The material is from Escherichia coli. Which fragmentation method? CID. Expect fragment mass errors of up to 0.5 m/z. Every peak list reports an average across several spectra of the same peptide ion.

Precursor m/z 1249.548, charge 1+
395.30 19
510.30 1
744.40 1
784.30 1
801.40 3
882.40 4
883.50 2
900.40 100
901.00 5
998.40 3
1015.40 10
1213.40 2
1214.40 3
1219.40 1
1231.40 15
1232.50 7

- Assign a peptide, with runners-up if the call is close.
  YADVGSFDYGR (prob. 99%)

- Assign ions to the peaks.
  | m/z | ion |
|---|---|
| 395.30 | y3 |
| 510.30 | y4 |
| 801.40 | y7 |
| 900.40 | y8 |
| 1015.40 | y9 |